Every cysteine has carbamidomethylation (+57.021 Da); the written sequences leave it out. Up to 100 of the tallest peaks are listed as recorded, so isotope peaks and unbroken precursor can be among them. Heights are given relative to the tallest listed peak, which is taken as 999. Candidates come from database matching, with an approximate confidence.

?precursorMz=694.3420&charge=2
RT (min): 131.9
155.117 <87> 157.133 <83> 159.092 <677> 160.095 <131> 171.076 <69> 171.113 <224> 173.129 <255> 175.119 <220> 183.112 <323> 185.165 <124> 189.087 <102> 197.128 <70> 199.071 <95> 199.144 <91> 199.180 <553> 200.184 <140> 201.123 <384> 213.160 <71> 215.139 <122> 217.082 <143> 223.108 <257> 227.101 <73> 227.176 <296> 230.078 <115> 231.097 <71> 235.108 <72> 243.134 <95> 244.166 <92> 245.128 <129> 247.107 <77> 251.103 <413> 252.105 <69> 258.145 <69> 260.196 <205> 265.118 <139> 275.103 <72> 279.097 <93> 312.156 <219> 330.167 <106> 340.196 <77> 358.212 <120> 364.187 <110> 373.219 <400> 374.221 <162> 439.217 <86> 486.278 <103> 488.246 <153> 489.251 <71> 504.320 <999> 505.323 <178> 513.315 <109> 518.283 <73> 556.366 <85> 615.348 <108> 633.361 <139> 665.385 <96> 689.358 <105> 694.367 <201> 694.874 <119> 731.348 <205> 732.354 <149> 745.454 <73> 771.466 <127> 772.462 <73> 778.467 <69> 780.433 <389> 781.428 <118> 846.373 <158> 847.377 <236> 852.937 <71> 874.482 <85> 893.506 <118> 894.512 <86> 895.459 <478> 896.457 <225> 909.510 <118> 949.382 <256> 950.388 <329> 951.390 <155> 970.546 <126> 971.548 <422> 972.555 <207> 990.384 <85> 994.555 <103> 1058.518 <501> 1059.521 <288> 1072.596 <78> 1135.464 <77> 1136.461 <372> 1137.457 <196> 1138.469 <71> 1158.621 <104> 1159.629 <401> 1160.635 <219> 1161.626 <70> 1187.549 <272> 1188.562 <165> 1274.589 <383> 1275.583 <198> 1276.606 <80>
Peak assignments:
mz,ion
260.196,y2
504.320,y4
633.361,y5
780.433,y6
895.459,y7
1058.518,y8
1187.549,y9
1274.589,y10
201.123,b2
330.167,b3
615.348,y5-H2O
439.217,y7-H2O(2+)
183.112,b2-H2O
312.156,b3-H2O
173.129,a2
358.212,internal PFL
505.323,y4 isotope
896.457,y7 isotope
1059.521,y8 isotope
1188.562,y9 isotope
1275.583,y10 isotope
ID: LSEYDFEPFLK 99%
Theoretical neutral mass: 1386.6707 Da; Precursor error: -0.9 ppm; Matched intensity: 33%; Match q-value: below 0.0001; Protein's organism: Aquifex aeolicus; Precursor neutral mass: 1386.669 Da

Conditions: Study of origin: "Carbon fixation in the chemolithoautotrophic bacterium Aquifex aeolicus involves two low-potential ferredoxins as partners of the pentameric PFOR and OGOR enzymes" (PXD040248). The sample is from Aquifex aeolicus. Experimental condition: strain: VF5; material: cells; medium: SME mineral medium with thiosulfate under H2/CO2; time: late exponential phase; extract: total protein extract (5% SDS), S-Trap digestion. Enzymatic digestion was performed using trypsin. Mass spectrometer Q Exactive, fragmentation HCD.